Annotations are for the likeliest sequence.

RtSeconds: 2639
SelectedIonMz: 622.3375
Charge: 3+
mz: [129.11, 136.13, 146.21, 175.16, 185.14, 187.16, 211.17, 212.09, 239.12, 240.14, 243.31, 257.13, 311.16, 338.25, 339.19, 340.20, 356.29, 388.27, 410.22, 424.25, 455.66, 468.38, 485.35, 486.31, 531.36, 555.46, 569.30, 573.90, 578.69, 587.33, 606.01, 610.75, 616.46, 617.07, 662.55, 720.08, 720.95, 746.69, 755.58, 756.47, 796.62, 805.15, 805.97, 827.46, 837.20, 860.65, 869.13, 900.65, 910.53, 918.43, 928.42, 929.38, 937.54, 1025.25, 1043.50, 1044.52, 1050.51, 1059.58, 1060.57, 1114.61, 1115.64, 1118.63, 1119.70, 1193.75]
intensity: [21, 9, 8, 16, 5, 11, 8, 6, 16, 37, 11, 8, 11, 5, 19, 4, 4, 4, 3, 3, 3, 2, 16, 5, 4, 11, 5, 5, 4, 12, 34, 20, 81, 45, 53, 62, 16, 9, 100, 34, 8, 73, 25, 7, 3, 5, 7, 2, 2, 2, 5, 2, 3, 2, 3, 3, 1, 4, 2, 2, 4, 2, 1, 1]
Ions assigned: 175.16 = y1 +R | 531.36 = y4 +LSR | 910.53 = y7 +LHE | 555.46 = y9(2+) +AQ | 606.01 = y10(2+) +T | 662.55 = y11(2+) +L | 720.08 = y12(2+) +D | 755.58 = y13(2+) +A | 805.15 = y14(2+) +V | 869.13 = y15(2+) +Q | 257.13 = b2 +QQ | 129.11 = b2(2+) | 356.29 = b3 +V | 827.46 = b8 | 746.69 = y13-H2O(2+) | 239.12 = b2-H2O | 240.14 = b2-NH3 | 338.25 = b3-H2O | 339.19 = b3-NH3 | 410.22 = b4-NH3 | 937.54 = b9-H2O | 616.46 = p-H2O(3+)
Suggested sequence: QQVADLTAQLHELSRR
Estimated confidence: firm, 99%
Chemical formula: C78H133N27O26 | Explained intensity: 64% | Protein: Disheveled-associated activator of morphogenesis 1 (DAAM1, Q9Y4D1) | Residues: 506-521 | Protein's organism: Homo sapiens | Observed mass: 1863.991 Da

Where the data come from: Origin (species): Homo sapiens. GFP-Trap pull-down from transfected HEK cell lysates, on-bead trypsin/LysC digestion, C18 StageTip desalting; nanoLC C18 50 cm, 100 min gradient, Orbitrap Fusion with HCD and ion-trap MS/MS; Sequest HT/Proteome Discoverer search results (.msf). Sample details: strain: HEK; material: cell lysate; extract: GFP-Trap immunoprecipitation, on-bead trypsin/LysC digest; time: 2 days after transfection. The enzyme used for digestion was trypsin. Instrument = Orbitrap Fusion; fragmentation = HCD. Fragment masses are of low resolution, good to about 0.5 m/z.